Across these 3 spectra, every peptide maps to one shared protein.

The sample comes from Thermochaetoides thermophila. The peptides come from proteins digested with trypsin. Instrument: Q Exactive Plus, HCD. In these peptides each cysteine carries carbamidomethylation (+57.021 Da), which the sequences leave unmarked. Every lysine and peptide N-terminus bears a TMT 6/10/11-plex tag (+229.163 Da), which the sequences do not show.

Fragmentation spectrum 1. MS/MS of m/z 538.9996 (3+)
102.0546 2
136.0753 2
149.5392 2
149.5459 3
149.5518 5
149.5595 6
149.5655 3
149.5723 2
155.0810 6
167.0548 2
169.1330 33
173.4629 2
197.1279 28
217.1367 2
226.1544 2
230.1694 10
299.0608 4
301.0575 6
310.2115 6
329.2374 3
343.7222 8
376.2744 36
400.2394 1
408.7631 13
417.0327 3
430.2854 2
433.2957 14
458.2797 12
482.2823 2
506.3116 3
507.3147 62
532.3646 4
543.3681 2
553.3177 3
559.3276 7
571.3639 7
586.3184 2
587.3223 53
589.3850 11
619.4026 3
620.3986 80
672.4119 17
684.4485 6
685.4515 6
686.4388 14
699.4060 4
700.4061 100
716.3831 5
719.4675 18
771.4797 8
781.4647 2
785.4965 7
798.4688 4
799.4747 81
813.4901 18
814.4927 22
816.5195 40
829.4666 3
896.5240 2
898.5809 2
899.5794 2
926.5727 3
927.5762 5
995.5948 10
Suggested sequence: VEELVPVIMK
Match confidence: confident, 99%
Interpreted peaks:
mz,ion
102.0546,immonium E
169.1330,internal-VP-CO
197.1279,internal-VP
230.1694,cleaved tag
310.2115,internal-LVP
329.2374,b1
376.2744,y1
408.7631,y5++
430.2854,a2
458.2797,b2
507.3147,y2
559.3276,a3
587.3223,b3
620.3986,y3
672.4119,a4
700.4061,b4
719.4675,y4
771.4797,a5
781.4647,b5-H2O
799.4747,b5
816.5195,y5
896.5240,b6
995.5948,b7

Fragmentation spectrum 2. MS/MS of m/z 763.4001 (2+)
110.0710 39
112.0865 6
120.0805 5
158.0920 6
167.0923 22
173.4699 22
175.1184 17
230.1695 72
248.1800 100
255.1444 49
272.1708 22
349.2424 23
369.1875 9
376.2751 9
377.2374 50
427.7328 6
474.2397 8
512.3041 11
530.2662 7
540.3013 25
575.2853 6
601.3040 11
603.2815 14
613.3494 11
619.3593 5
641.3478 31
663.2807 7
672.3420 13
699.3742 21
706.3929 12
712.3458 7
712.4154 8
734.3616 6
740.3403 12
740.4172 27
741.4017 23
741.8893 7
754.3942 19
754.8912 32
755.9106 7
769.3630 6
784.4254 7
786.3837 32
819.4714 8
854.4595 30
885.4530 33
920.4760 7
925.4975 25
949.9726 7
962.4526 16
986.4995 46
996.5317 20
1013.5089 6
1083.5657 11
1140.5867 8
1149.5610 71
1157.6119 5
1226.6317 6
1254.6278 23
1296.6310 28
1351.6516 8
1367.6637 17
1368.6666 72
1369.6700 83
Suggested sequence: FYTVNAASGNPR
Match confidence: confident, 99%
Interpreted peaks:
mz,ion
112.0865,immonium R-NH3
120.0805,immonium F
158.0920,y1-NH3
175.1184,y1
230.1695,cleaved tag
255.1444,y2-NH3
272.1708,y2
349.2424,a1
369.1875,y3-NH3
377.2374,b1
512.3041,a2
530.2662,y5
540.3013,b2
575.2853,y11++
601.3040,y6
613.3494,a3
641.3478,b3
672.3420,y7
740.4172,b4
754.3942,prec-H2O++
754.8912,prec-NH3++
769.3630,y8-NH3
786.3837,y8
854.4595,b5
885.4530,y9
925.4975,b6
986.4995,y10
996.5317,b7
1083.5657,b8
1140.5867,b9
1149.5610,y11
1226.6317,a10
1254.6278,b10

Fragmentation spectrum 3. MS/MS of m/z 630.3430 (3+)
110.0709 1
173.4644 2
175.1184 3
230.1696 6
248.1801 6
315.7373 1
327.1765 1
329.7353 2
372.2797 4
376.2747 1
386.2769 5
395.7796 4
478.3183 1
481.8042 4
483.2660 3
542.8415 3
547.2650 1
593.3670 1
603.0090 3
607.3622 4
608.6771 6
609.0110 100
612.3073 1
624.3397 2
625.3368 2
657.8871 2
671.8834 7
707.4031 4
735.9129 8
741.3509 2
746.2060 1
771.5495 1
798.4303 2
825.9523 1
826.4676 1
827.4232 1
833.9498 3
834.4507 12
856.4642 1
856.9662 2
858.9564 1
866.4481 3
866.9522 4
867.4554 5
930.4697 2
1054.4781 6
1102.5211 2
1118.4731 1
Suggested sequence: AKLPSEEEAGPM(ox)R
Match confidence: confident, 99%
Interpreted peaks:
mz,ion
175.1184,y1
230.1696,cleaved tag
329.7353,b2++
386.2769,b3++
478.3183,b5++
483.2660,y5-CH4SO
542.8415,b6++
547.2650,y5
607.3622,b7++
609.0110,prec-CH4SO+++
612.3073,y6-CH4SO
624.3397,prec-H2O+++
671.8834,b8++
707.4031,b9++
735.9129,b10++
741.3509,y7-CH4SO
771.5495,b3
1054.4781,y10-CH4SO
1118.4731,y10

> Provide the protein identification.
ubiquitinyl hydrolase 1 (CTHT_0061210, G0SF90, Chaetomium thermophilum).

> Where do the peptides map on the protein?
VEELVPVIMK (784-793), FYTVNAASGNPR (932-943), AKLPSEEEAGPMR (1033-1045).

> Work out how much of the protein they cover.
35 of 1195 residues, which is 3%.